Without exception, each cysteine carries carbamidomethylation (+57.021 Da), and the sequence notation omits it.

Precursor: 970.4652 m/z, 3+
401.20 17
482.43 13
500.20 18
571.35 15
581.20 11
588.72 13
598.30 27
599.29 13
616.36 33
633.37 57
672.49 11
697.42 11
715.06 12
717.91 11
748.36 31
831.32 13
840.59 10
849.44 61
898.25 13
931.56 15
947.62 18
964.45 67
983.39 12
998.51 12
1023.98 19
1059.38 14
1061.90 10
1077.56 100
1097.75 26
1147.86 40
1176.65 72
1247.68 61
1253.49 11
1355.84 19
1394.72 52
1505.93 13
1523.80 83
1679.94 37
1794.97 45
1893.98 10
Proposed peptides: {"TATENVVTEAVDGVEFAVLDTDGYTHR": "99%"}
Modified residues: none | Molecular formula: C125H193N33O47 | Mass error: +0.4 ppm | Intensity explained: 78%
Fragment ions: y9 = 1077.56, y13 = 1523.80, y10 = 1176.65, y8 = 964.45, y11 = 1247.68, y7 = 849.44, y5 = 633.37, y12 = 1394.72, y16 = 1794.97, y21++ = 1147.86, y15 = 1679.94, b6 = 616.36, y6 = 748.36, b6-H2O = 598.30, b5-NH3 = 500.20, y17++ = 947.62, y16++ = 898.25, y10++ = 588.72, b10-H2O = 998.51, y18++ = 983.39, b7-H2O = 697.42, y17 = 1893.98, y15++ = 840.59

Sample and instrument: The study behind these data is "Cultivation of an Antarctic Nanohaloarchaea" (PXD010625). Sample conditions: run type: fraction series; organism: Candidatus Nanohaloarchaeum antarcticus with Halorubrum lacusprofundi (enrichment co-culture); material: cells (whole cell protein extract); extract: SDS-PAGE gel slice, in-gel trypsin digest; fraction: gel slice 95-175 kDa. For digestion, trypsin was used. Note that the instrument was Orbitrap Fusion Lumos. Fragment masses are of low resolution, good to about 0.5 m/z.